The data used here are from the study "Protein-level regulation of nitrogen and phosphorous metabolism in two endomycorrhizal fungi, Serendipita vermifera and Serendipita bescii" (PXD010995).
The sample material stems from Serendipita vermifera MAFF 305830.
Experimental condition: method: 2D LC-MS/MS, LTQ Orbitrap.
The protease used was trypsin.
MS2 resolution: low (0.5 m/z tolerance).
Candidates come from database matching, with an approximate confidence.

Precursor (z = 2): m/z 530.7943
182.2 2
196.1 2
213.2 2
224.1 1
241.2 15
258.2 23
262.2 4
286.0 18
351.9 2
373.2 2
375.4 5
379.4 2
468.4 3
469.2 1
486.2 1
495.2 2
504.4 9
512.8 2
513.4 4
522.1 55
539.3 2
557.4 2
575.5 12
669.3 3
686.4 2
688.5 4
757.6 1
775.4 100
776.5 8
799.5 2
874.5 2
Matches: {"WVSLAEISR": "secure"}
Elemental formula: C48H77N13O14 | Calculated mass: 1059.5713 Da | Intensity explained: 79% | Organism: Serendipita vermifera
Fragment ions:
y(2)	262.2
y(3)	375.4
y(4)	504.4
y(5)	575.5
y(6)	688.5
y(7)	775.4
b(3)	373.2
b(6)	686.4
b(7)	799.5
y(7)-H2O++	379.4
b(4)-H2O	468.4
b(5)-H2O	539.3
a(2)	258.2
precursor-H2O++	522.1
y(7) isotope	776.5